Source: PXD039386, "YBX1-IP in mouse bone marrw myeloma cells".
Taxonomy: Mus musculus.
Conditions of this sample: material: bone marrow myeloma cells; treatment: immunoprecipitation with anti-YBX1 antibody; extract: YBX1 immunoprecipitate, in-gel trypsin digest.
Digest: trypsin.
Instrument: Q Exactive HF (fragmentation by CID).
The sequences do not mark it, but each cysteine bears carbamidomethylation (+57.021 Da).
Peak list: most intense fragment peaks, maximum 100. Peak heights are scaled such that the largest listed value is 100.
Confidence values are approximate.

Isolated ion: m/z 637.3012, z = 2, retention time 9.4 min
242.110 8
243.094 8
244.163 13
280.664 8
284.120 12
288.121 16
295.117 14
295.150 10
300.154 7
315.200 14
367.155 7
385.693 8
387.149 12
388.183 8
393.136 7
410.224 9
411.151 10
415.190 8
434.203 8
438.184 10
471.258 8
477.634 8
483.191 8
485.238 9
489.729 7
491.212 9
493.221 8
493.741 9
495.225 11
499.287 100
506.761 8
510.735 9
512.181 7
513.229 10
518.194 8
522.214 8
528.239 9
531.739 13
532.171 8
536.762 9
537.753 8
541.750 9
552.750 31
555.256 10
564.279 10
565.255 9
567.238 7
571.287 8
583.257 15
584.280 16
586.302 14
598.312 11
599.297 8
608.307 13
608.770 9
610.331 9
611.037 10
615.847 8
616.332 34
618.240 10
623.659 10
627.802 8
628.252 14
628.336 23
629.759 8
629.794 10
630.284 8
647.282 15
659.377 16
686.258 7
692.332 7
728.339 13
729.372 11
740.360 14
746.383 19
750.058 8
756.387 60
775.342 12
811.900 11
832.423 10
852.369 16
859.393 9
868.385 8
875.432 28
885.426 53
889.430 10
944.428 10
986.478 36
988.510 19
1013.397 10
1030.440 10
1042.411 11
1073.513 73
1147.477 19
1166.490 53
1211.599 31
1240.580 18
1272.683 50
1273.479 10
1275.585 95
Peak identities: y2 +PK = 244.16 | y3 +A = 315.20 | y5 +PS = 499.29 | y6 +E = 628.34 | y7 +Q = 756.39 | y8 +E = 885.43 | y9 +T = 986.48 | y9(2+) = 493.74 | y10 +S = 1073.51 | b3 +AES = 288.12 | b10 = 1030.44 | y6-18 = 610.33 | y9-17(2+) = 485.24 | b6-18 = 628.25 | b10-17 = 1013.40 | internal EQE = 387.15
Best candidate: AESTEQEPSAPK
Probability correct: 99%
Modified residues: none | Chemical formula: C52H84N14O23 | Bond coverage: 8 of 11 | Protein match: Cleavage and polyadenylation specificity factor subunit 1 (Cpsf1, Q9EPU4) | Residues: 551-562 | Organism: Mus musculus | Order taken from the database: A1-E2, P8-S9, P11-K12